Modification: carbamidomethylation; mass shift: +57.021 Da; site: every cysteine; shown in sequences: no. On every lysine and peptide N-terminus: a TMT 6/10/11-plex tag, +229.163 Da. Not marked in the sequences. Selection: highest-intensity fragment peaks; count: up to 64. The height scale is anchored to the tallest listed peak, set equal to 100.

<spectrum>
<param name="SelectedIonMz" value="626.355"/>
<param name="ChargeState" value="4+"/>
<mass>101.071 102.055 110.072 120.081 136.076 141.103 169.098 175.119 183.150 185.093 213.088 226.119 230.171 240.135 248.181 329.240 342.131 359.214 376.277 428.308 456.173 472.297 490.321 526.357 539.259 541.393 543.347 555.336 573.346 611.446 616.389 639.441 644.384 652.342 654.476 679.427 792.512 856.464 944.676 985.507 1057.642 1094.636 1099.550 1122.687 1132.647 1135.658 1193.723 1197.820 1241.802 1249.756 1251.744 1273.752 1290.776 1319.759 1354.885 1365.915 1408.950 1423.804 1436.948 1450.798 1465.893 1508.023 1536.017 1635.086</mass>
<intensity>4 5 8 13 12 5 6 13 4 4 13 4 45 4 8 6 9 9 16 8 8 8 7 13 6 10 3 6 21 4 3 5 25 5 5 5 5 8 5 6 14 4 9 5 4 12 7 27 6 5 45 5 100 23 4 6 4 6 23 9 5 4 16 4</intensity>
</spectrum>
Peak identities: y1 +R = 175.119, y4 +SYN = 539.259, y5 +L = 652.342, y7 +KI = 1122.687, y8 +A = 1193.723, y9 +P = 1290.776, b1 +E = 359.214, b2 +L = 472.297, b3 +T = 573.346, b4 +A = 644.384, b6 +PD = 856.464, b7 +E = 985.507, b8 +N = 1099.550, y9-NH3 = 1273.752, b3-H2O = 555.336, a4 = 616.389, int. PDE = 342.131, int. PDEN = 456.173, int. PAK = 526.357, int. IPAK = 639.441, imm(E) = 102.055, imm(Y) = 136.076, intact tag = 230.171
Potential peptides: {"ELTAPDENIPAKILSYNR": 0.99}
Modified residues: only the fixed ones; Explained intensity: 47%; Order not shown by the fragments: P5-D6, K12-I13, S15-N17

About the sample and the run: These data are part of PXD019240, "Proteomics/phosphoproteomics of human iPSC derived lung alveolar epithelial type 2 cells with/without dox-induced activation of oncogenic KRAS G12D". Species of origin: Homo sapiens. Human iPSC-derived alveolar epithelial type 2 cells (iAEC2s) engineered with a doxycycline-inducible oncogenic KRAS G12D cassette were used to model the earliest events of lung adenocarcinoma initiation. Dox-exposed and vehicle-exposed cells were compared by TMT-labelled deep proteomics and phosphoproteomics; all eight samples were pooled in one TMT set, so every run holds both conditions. Conditions of this sample: strain: iPSC line with NKX2-1 GFP and SFTPC tdTomato reporters; material: iPSC-derived alveolar epithelial type 2 cells; genotype: doxycycline-inducible KRAS G12D in AAVS1; extract: whole proteome; tmt mix: doxycycline vs vehicle. Digestion: trypsin. Measured on Q Exactive HF-X. Peaks come from MaxQuant's processed lists, in which most multiply charged fragments are given as 1+.